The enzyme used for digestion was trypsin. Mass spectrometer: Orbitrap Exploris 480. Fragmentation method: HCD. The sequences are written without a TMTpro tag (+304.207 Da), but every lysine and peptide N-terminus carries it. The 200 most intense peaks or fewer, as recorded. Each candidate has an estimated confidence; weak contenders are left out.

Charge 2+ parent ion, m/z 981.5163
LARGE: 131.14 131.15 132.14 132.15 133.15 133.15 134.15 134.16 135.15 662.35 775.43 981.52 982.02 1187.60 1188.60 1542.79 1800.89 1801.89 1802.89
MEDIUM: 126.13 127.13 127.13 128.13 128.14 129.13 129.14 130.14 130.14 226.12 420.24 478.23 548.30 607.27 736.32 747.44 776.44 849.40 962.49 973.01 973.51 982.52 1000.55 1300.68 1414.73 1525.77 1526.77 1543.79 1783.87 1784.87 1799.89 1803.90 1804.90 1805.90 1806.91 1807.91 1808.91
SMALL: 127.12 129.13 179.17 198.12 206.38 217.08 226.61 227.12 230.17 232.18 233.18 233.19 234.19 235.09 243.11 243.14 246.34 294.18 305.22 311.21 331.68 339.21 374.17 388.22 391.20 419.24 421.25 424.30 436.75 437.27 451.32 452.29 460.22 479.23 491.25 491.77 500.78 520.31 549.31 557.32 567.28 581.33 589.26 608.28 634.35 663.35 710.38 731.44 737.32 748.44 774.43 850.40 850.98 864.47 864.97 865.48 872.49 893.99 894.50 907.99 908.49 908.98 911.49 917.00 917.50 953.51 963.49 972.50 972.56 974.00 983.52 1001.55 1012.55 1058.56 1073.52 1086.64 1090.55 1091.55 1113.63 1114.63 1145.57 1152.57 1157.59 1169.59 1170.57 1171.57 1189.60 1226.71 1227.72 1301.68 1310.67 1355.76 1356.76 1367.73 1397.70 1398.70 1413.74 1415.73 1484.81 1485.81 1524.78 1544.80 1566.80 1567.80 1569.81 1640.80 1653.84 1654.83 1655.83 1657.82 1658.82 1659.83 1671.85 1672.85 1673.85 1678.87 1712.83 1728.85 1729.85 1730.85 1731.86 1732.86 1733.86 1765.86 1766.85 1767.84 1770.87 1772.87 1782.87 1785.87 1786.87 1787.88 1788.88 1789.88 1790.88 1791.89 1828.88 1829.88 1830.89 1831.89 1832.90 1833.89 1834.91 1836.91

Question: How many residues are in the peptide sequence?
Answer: 14 residues long.

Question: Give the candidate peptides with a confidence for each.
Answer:
1) DQNLPQILEESRSE (prob. 0.99)

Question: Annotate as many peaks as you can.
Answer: 126.13 -> tag reporter | 127.12 -> tag reporter | 127.13 -> tag reporter | 127.13 -> tag reporter | 128.13 -> tag reporter | 128.14 -> tag reporter | 129.13 -> tag reporter | 129.13 -> tag reporter | 129.14 -> tag reporter | 130.14 -> tag reporter | 130.14 -> tag reporter | 131.14 -> tag reporter | 131.15 -> tag reporter | 132.14 -> tag reporter | 132.15 -> tag reporter | 133.15 -> tag reporter | 133.15 -> tag reporter | 134.15 -> tag reporter | 134.16 -> tag reporter | 135.15 -> tag reporter | 198.12 -> int PQ-CO | 217.08 -> y2-H2O | 226.12 -> int PQ | 235.09 -> y2 | 243.11 -> int QN | 243.14 -> int LE | 305.22 -> intact tag | 339.21 -> int LPQ | 374.17 -> y3-NH3 | 391.20 -> y3 | 420.24 -> b1 | 421.25 -> b1 13C | 452.29 -> int LPQI | 460.22 -> y4-H2O | 478.23 -> y4 | 479.23 -> y4 13C | 520.31 -> a2 | 548.30 -> b2 | 549.31 -> b2 13C | 581.33 -> int PQILE | 589.26 -> y5-H2O | 607.27 -> y5 | 608.28 -> y5 13C | 634.35 -> a3 | 662.35 -> b3 | 663.35 -> b3 13C | 710.38 -> int PQILEE | 736.32 -> y6 | 737.32 -> y6 13C | 747.44 -> a4 | 748.44 -> a4 13C | 775.43 -> b4 | 776.44 -> b4 13C | 849.40 -> y7 | 850.40 -> y7 13C | 864.47 -> b12^2 | 864.97 -> b12^2 13C | 865.48 -> b12^2 13C2 | 872.49 -> b5 | 907.99 -> b13^2 | 908.49 -> b13^2 13C | 962.49 -> y8 | 963.49 -> y8 13C | 972.50 -> precursor-H2O^2 | 973.01 -> precursor-NH3^2 | 973.51 -> precursor-NH3^2 13C | 974.00 -> precursor-NH3^2 13C2 | 981.52 -> precursor^2 | 982.02 -> precursor^2 13C | 982.52 -> precursor^2 13C2 | 1000.55 -> b6 | 1001.55 -> b6 13C | 1073.52 -> y9-NH3 | 1090.55 -> y9 | 1091.55 -> y9 13C | 1113.63 -> b7 | 1114.63 -> b7 13C | 1169.59 -> y10-H2O | 1170.57 -> y10-NH3 | 1171.57 -> y10-NH3 13C | 1187.60 -> y10 | 1188.60 -> y10 13C | 1189.60 -> y10 13C2 | 1226.71 -> b8 | 1227.72 -> b8 13C | 1300.68 -> y11 | 1301.68 -> y11 13C | 1355.76 -> b9 | 1356.76 -> b9 13C | 1397.70 -> y12-NH3 | 1398.70 -> y12-NH3 13C | 1414.73 -> y12 | 1415.73 -> y12 13C | 1484.81 -> b10 | 1485.81 -> b10 13C | 1524.78 -> y13-H2O | 1525.77 -> y13-NH3 | 1526.77 -> y13-NH3 13C | 1542.79 -> y13 | 1543.79 -> y13 13C | 1544.80 -> y13 13C2

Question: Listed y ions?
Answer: y2, y3, y4, y5, y6, y7, y8, y9, y10, y11, y12 and y13.

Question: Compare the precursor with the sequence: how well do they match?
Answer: Since the calculated m/z is 981.5086, the error works out to +7.8 ppm.